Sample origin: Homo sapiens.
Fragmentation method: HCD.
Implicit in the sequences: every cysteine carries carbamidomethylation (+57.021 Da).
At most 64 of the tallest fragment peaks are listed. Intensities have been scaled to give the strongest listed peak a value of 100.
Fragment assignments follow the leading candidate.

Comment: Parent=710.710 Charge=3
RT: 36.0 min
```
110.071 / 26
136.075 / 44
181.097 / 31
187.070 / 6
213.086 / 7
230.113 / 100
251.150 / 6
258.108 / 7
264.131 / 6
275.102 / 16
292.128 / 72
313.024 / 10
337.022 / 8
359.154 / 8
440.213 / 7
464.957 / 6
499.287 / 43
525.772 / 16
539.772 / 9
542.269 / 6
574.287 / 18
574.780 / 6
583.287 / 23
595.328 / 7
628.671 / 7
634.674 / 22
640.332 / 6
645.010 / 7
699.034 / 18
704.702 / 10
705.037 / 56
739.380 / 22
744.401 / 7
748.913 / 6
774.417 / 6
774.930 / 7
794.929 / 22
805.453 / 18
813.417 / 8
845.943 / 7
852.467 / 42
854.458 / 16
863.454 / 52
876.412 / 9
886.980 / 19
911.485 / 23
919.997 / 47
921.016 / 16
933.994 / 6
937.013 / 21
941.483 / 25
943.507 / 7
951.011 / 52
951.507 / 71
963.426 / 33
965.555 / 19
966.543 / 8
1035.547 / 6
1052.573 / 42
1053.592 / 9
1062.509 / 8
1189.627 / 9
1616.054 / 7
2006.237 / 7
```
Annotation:
- y2 +PN, 230.113
- y5 +PQQ, 583.287
- y6 +R, 739.380
- y7 +I, 852.467
- y8 +I, 965.555
- y9 +S, 1052.573
- y10 +H, 1189.627
- y10²⁺, 595.328
- y13²⁺ +GLQ, 744.401
- y14²⁺ +T, 794.929
- y15²⁺ +H, 863.454
- y16²⁺ +I, 919.997
- b2 +YQ, 292.128
- b4 +IH, 542.269
- b7 +TGL, 813.417
- b8 +Q, 941.483
- b9²⁺ +H, 539.772
- b13²⁺, 774.417
- b15²⁺ +PQ, 886.980
- b16²⁺ +Q, 951.011
- y2-NH3, 213.086
- y9-NH3, 1035.547
- y15-H2O²⁺, 854.458
- y16-NH3²⁺, 911.485
- b2-NH3, 275.102
- b10-H2O²⁺, 574.287
- b10-NH3²⁺, 574.780
- a2, 264.131
- prec-H2O³⁺, 704.702
- prec-NH3³⁺, 705.037
- IH internal, 251.150
- immonium H, 110.071
- immonium Y, 136.075
- b16²⁺ 13C, 951.507
Potential peptides:
- YQIHTGLQHSIIRPQQPN: confident
Formula: C94H148N30O27; Monoisotopic mass: 2129.1130 Da; Explained intensity: 71%; Backbone bonds with an ion: 13 of 17; Source protein: Arylsulfatase I (ARSI, Q5FYB1); Position in protein: 105-122; Order not shown by the fragments: Y1-Q2, G6-L7, P14-Q15, P17-N18